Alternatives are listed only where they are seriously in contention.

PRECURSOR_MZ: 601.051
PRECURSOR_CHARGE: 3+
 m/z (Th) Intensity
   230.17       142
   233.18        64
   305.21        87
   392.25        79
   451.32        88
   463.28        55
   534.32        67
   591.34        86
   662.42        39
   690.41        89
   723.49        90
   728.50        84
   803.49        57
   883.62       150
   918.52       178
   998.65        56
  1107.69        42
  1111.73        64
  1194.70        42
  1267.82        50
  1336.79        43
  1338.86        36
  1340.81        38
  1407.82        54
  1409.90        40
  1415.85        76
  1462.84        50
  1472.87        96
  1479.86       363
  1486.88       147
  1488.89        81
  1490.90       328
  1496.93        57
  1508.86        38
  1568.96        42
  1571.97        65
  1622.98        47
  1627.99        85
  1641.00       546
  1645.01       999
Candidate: (tmtpro)-SAAGVLDK(tmtpro)K(tmtpro), probability 0.99
Modifications: a TMTpro tag on the N-terminus, a TMTpro tag on K8 and a TMTpro tag on K9
Formula: C62[13C]21H144N14[15N]6O22
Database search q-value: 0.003
Cleavage: one end was not made by the enzyme
Order taken from the database: none
Ion assignments: {"305.21": "intact tag", "392.25": "b1", "451.32": "y1", "463.28": "b2", "534.32": "b3", "591.34": "b4", "662.42": "a5", "690.41": "b5", "803.49": "b6", "883.62": "y2", "918.52": "b7", "998.65": "y3", "1111.73": "y4", "1267.82": "y6", "1338.86": "y7", "1409.90": "y8"}

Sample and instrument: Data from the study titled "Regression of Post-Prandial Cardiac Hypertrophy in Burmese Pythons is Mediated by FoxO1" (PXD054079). Species: Python bivittatus. The sample: material: heart ventricle tissue; mixed: pooled feeding timepoints (TMT multiplex). Digested with trypsin. The data come from Q Exactive HF-X. These are deconvoluted peaks, so an ion of higher charge, the precursor included, can appear at its 1+ m/z.